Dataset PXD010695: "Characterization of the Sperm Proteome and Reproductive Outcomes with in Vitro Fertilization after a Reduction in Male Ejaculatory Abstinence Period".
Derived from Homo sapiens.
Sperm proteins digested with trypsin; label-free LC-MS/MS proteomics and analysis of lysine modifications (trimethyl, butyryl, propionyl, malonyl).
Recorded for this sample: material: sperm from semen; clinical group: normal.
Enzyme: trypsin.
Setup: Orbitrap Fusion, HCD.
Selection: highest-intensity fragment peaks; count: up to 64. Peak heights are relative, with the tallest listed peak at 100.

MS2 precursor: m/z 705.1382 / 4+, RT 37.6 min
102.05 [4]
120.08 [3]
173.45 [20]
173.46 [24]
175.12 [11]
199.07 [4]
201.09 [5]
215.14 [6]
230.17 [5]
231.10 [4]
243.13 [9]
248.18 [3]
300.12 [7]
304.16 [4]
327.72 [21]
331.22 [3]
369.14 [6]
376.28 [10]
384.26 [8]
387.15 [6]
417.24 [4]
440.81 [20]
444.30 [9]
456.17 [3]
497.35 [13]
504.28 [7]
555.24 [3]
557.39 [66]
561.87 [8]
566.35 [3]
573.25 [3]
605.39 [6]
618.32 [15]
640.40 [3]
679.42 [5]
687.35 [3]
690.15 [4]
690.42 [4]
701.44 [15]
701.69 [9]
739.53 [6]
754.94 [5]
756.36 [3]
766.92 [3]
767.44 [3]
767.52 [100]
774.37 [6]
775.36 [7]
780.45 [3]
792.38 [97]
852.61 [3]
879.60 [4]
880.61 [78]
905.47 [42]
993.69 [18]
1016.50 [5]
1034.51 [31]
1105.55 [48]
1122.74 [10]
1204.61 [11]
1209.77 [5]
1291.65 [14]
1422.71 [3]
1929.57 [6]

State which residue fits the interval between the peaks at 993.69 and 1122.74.
Gap 129.05: glutamate (E), residue mass 129.04.

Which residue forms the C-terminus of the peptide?
That is arginine (R).

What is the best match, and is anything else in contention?
* [TMT6plex]-TLLPLLLESSTESVAEISSNSLER (0.99)

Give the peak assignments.
175.12 is y1, 304.16 is y2, 417.24 is y3, 504.28 is y4, 618.32 is y5, 792.38 is y7, 905.47 is y8, 1034.51 is y9, 1105.55 is y10, 1204.61 is y11, 1291.65 is y12, 331.22 is b1, 444.30 is b2, 557.39 is b3, 767.52 is b5, 880.61 is b6, 993.69 is b7, 1122.74 is b8, 1209.77 is b9, 774.37 is y7-H2O, 775.36 is y7-NH3, 1016.50 is y9-H2O, 739.53 is a5, 852.61 is a6, 201.09 is int(AE), 215.14 is int(LE-CO), 231.10 is int(TE), 243.13 is int(LE), 566.35 is int(PLLLE), 102.05 is imm E, 230.17 is cleaved tag